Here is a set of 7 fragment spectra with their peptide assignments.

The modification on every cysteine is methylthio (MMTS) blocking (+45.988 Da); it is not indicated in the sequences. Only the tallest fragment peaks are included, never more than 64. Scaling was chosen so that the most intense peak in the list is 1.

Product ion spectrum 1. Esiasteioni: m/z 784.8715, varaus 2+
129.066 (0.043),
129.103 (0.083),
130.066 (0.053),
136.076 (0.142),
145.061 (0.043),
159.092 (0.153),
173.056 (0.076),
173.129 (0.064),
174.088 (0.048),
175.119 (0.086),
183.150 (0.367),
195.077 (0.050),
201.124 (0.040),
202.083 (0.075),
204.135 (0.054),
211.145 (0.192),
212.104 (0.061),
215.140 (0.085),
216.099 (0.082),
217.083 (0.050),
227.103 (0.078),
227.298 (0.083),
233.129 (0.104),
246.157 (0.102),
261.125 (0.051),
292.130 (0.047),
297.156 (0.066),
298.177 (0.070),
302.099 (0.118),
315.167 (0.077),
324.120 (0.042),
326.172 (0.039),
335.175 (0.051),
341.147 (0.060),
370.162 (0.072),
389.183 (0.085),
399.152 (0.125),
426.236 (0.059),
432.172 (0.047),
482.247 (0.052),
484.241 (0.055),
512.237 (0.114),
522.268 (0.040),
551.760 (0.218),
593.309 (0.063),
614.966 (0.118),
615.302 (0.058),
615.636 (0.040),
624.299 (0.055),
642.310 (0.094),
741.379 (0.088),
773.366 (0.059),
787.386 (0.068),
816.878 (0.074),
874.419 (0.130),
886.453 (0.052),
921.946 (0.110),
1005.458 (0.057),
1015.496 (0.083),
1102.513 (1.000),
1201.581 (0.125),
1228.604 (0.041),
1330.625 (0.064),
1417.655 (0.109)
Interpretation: NPENVELYQFMGK
Estimated confidence: fairly high, 90%
Mass error: -3.6 ppm | Intensity explained: 13% | Bonds covered: 8 of 12 | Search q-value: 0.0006 | Residues the ladder does not order: N1-P2, N4-V5, Y8-Q9, G12-K13
Marked peaks: y(2) +GK (204.135); y(3) +M (335.175); y(4) +F (482.247); y(6) +YQ (773.366); y(7) +L (886.453); y(8) +E (1015.496); y(10) +NV (1228.604); b(2) +NP (212.104); b(3) +E (341.147); y(1)-H2O (129.103); b(2)-NH3 (195.077); b(3)-NH3 (324.120); Imm-Y (136.076)

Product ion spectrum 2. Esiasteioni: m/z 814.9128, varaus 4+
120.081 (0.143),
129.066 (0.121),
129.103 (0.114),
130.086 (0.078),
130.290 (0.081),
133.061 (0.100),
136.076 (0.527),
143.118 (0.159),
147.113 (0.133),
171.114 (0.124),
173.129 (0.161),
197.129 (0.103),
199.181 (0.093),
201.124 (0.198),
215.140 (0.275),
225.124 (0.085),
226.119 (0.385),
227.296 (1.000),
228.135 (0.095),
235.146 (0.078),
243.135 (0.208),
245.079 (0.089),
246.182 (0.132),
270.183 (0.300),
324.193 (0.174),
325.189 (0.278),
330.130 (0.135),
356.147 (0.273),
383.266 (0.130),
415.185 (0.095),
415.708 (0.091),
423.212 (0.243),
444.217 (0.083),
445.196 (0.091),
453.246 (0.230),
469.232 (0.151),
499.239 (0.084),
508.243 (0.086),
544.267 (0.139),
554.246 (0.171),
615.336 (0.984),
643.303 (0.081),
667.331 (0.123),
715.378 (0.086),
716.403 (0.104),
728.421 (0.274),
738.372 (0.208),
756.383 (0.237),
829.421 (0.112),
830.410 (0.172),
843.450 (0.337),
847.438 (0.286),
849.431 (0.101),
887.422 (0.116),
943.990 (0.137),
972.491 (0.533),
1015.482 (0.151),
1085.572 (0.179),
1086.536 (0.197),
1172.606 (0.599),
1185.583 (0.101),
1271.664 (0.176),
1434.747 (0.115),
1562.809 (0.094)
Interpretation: ELVDDLAMQAVANPQVQYVSIEDIPEEIK
Estimated confidence: high, 99%
Mass error: +0.0 ppm | Intensity explained: 68% | Bonds covered: 16 of 28 | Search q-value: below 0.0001 | Residues the ladder does not order: E1-L2, V3-A7, A10-V11, A12-N13, P14-V16, P25-I28
Marked peaks: y(1) +K (147.113); y(5) (615.336); y(6) +I (728.421); y(7) +D (843.450); y(8) +E (972.491); y(9) +I (1085.572); y(10) +S (1172.606); y(11) +V (1271.664); y(12) +Y (1434.747); y(13) +Q (1562.809); y(16)++ +PQV (943.990); b(2) +EL (243.135); b(7) (756.383); b(8) +M (887.422); b(9) +Q (1015.482); b(11) +AV (1185.583); y(1)-H2O (129.103); y(1)-NH3 (130.086); b(2)-H2O (225.124); b(3)-H2O (324.193); b(5)-H2O (554.246); b(6)-H2O (667.331); b(7)-H2O (738.372); a(2) (215.140); internal AV-CO (143.118); internal AV (171.114); internal SI-CO (173.129); internal SI (201.124); internal PQ (226.119); internal QV (228.135); internal ED (245.079); internal PQV (325.189); internal VDD (330.130); internal PEE (356.147); internal DDLA (415.185); internal SIED (445.196); internal PQVQ (453.246); internal IPEE (469.232); internal PQVQYV (715.378); Imm-Y (136.076)

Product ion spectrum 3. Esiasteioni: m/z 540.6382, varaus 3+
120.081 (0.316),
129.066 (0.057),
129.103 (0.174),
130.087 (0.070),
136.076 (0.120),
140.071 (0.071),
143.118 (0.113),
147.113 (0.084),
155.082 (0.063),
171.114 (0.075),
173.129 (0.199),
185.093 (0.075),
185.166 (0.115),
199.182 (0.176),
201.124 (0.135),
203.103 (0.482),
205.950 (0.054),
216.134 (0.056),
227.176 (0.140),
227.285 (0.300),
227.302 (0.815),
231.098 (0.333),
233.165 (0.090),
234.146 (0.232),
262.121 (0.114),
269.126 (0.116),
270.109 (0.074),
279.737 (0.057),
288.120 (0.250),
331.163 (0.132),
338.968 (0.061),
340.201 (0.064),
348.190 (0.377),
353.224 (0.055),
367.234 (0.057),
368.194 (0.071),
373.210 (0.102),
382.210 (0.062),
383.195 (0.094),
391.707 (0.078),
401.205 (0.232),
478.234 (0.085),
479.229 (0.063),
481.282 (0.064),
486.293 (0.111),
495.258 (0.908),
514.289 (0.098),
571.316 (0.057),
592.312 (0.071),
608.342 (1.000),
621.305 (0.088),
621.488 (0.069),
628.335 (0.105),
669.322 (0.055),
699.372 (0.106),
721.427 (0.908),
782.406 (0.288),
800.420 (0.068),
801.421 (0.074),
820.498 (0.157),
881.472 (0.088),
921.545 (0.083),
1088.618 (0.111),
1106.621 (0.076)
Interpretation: TEGLIGGATVLLFNSK
Estimated confidence: high, 99%
Mass error: -0.2 ppm | Intensity explained: 75% | Bonds covered: 14 of 15 | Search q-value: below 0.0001 | Residues the ladder does not order: T1-E2
Marked peaks: y(1) +K (147.113); y(2) +S (234.146); y(3) +N (348.190); y(4) +F (495.258); y(5) +L (608.342); y(6) +L (721.427); y(7) +V (820.498); y(8) +T (921.545); y(11) +GGA (1106.621); b(2) +TE (231.098); b(3) +G (288.120); b(4) +L (401.205); b(5) +I (514.289); b(6) +G (571.316); b(7) +G (628.335); b(8) +A (699.372); b(9) +T (800.420); y(1)-H2O (129.103); y(1)-NH3 (130.087); y(2)-H2O (216.134); y(3)-NH3 (331.163); y(4)-NH3 (478.234); y(11)-H2O (1088.618); b(3)-H2O (270.109); b(4)-H2O (383.195); b(9)-H2O (782.406); b(10)-H2O (881.472); a(2) (203.103); a(4) (373.210); a(5) (486.293); internal GA (129.066); internal GL-CO (143.118); internal GL (171.114); internal TV-CO (173.129); internal LI-CO (199.182); internal TV (201.124); internal LI (227.176); internal FN (262.121); Imm-F (120.081)

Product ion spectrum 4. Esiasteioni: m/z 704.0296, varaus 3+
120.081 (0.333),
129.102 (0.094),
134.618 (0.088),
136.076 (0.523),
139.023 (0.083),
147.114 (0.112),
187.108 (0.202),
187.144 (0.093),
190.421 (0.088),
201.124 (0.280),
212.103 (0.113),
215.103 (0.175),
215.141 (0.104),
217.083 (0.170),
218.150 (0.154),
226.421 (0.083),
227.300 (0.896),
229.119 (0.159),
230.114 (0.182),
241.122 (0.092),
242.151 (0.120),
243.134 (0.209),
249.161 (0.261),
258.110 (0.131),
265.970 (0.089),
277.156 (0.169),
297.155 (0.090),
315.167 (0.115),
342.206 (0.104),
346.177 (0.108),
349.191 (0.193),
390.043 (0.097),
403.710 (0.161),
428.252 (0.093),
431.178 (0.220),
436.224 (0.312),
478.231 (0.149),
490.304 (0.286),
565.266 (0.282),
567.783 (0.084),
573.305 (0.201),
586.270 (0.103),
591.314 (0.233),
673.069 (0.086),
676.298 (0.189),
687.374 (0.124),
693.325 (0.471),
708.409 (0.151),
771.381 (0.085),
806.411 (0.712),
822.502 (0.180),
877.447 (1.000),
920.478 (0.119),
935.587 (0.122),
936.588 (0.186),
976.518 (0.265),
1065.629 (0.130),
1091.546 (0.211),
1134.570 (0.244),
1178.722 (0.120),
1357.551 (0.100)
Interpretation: YLNSLLTDVDVALQESMAK
Estimated confidence: high, 99%
Mass error: +0.3 ppm | Intensity explained: 66% | Bonds covered: 14 of 18 | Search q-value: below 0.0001 | Residues the ladder does not order: Y1-L2, N3-S4, L6-D8
Marked peaks: y(1) +K (147.114); y(2) +A (218.150); y(3) +M (349.191); y(4) +S (436.224); y(5) +E (565.266); y(6) +Q (693.325); y(7) +L (806.411); y(7)++ (403.710); y(8) +A (877.447); y(9) +V (976.518); y(10) +D (1091.546); b(2) +YL (277.156); b(4) +NS (478.231); b(5) +L (591.314); b(8) +LTD (920.478); b(10) +VD (1134.570); y(1)-H2O (129.102); y(2)-NH3 (201.124); y(6)-NH3 (676.298); b(5)-H2O (573.305); b(6)-NH3 (687.374); a(2) (249.161); internal DV-CO (187.108); internal LT-CO (187.144); internal DV (215.103); internal LT (215.141); internal TD (217.083); internal QE-CO (230.114); internal LQ (242.151); internal QE (258.110); internal LNS-H2O (297.155); internal LNS (315.167); internal LNSL (428.252); internal TDVD (431.178); Imm-Y (136.076)

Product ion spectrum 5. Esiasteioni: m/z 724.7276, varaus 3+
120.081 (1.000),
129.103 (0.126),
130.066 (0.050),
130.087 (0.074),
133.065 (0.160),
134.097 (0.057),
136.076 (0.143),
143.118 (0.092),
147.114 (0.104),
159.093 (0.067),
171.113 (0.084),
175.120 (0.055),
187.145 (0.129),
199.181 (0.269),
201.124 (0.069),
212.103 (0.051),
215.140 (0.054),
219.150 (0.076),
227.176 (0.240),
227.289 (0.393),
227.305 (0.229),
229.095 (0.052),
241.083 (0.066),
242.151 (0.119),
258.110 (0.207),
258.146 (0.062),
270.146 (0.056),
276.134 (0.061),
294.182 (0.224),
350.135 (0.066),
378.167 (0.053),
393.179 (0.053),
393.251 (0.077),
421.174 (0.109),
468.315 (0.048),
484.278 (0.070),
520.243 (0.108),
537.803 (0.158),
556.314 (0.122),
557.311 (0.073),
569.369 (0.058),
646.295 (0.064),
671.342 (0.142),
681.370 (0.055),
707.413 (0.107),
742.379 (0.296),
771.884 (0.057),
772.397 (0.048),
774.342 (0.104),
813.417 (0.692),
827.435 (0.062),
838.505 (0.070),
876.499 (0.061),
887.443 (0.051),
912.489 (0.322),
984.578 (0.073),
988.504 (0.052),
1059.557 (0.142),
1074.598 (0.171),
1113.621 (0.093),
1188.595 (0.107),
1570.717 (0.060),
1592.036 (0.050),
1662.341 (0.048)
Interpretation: IILQTSSIQEFVAADYVFK
Estimated confidence: high, 99%
Mass error: +4.4 ppm | Intensity explained: 64% | Bonds covered: 13 of 18 | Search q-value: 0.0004 | Residues the ladder does not order: L3-Q4, S6-Q9
Marked peaks: y(1) +K (147.114); y(2) +F (294.182); y(3) +V (393.251); y(4) +Y (556.314); y(5) +D (671.342); y(6) +A (742.379); y(7) +A (813.417); y(8) +V (912.489); y(9) +F (1059.557); y(10) +E (1188.595); b(2) +II (227.176); b(4) +LQ (468.315); b(5) +T (569.369); b(9) (984.578); b(10) +E (1113.621); y(1)-H2O (129.103); y(1)-NH3 (130.087); y(4)-NH3++ (270.146); b(8)-H2O (838.505); a(2) (199.181); internal VA-CO (143.118); internal VA (171.113); internal SI (201.124); internal LQ (242.151); internal QE (258.110); internal ADY (350.135); internal DYV (378.167); internal AADY (421.174); Imm-F (120.081); Imm-Y (136.076)

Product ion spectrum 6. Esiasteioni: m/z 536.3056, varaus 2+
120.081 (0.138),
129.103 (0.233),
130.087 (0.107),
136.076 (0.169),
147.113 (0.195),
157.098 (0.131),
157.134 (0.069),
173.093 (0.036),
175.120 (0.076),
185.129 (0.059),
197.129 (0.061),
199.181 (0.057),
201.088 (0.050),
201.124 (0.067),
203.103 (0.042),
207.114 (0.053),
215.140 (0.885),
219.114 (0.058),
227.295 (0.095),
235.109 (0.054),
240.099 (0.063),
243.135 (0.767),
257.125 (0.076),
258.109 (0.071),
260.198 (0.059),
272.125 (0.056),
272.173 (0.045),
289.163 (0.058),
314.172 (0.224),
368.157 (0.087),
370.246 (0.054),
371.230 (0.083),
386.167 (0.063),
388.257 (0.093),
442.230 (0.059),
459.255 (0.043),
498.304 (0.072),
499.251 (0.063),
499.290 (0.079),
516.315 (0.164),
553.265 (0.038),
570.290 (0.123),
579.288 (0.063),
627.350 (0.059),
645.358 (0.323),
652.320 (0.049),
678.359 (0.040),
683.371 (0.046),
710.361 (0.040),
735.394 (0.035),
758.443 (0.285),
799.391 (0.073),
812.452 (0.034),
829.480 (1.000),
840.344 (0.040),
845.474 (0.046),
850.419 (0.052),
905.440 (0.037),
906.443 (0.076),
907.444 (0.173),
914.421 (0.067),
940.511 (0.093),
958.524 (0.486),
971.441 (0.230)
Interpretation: IEALEQQIK
Estimated confidence: high, 99%
Mass error: -0.5 ppm | Intensity explained: 71% | Bonds covered: 8 of 8 | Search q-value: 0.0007 | Residues the ladder does not order: none
Marked peaks: y(1) +K (147.113); y(2) +I (260.198); y(3) +Q (388.257); y(4) +Q (516.315); y(5) +E (645.358); y(6) +L (758.443); y(7) +A (829.480); y(8) +E (958.524); b(2) +IE (243.135); b(3) +A (314.172); y(1)-H2O (129.103); y(1)-NH3 (130.087); y(3)-H2O (370.246); y(3)-NH3 (371.230); y(4)-H2O (498.304); y(4)-NH3 (499.290); y(5)-H2O (627.350); y(7)-NH3 (812.452); y(8)-H2O (940.511); a(2) (215.140); internal AL-CO (157.134); internal EA-CO (173.093); internal AL (185.129); internal EA (201.088); internal EQ-H2O (240.099); internal QQ (257.125); internal EQ (258.109); internal EQQ-H2O (368.157); internal EQQ (386.167); internal ALEQ (442.230); internal LEQQ (499.251)

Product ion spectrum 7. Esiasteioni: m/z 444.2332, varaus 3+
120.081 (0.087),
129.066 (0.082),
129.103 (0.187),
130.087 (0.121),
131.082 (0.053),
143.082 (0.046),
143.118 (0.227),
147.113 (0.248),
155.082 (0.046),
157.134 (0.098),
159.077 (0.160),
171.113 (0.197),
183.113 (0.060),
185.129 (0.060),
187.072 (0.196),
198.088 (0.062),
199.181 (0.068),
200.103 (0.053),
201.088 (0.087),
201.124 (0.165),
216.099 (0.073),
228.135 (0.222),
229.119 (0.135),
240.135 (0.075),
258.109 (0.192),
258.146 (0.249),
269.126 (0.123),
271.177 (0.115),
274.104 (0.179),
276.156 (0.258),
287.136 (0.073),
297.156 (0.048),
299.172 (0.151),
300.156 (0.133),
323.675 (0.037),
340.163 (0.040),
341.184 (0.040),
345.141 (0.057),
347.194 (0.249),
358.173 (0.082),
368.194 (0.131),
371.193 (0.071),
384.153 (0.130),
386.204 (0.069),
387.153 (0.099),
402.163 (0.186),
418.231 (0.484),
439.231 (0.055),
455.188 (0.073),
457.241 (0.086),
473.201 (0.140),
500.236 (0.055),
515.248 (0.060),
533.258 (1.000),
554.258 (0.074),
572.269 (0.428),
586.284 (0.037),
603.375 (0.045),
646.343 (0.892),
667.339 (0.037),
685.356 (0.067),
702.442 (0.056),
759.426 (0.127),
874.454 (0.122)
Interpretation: VAGASADILDAAEK
Estimated confidence: high, 99%
Mass error: +0.1 ppm | Intensity explained: 83% | Bonds covered: 12 of 13 | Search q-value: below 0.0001 | Residues the ladder does not order: V1-A2
Marked peaks: y(1) +K (147.113); y(2) +E (276.156); y(3) +A (347.194); y(4) +A (418.231); y(5) +D (533.258); y(6) +L (646.343); y(6)++ (323.675); y(7) +I (759.426); y(8) +D (874.454); b(2) +VA (171.113); b(3) +G (228.135); b(4) +A (299.172); b(5) +S (386.204); b(6) +A (457.241); b(7) +D (572.269); b(8) +I (685.356); y(1)-H2O (129.103); y(1)-NH3 (130.087); y(2)-H2O (258.146); y(5)-H2O (515.248); b(5)-H2O (368.194); b(6)-H2O (439.231); b(7)-H2O (554.258); b(8)-H2O (667.339); a(2) (143.118); a(4) (271.177); internal AG (129.066); internal AS-CO (131.082); internal AA (143.082); internal AS (159.077); internal AD (187.072); internal GAS-H2O (198.088); internal AGA (200.103); internal AE (201.088); internal DI-CO (201.124); internal GAS (216.099); internal DI (229.119); internal DAA (258.109); internal SAD (274.104); internal AGAS (287.136); internal ADI (300.156); internal ASAD (345.141); internal LDAA (371.193); internal DAAE (387.153)

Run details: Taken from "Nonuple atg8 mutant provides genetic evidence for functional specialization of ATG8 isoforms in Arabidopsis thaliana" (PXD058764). The sample under study is from Arabidopsis thaliana. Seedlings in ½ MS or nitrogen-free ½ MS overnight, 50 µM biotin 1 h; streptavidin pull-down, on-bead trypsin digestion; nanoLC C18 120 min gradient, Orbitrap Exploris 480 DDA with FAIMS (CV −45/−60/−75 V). Digestion enzyme: trypsin. These are HCD spectra acquired on Orbitrap Exploris 480.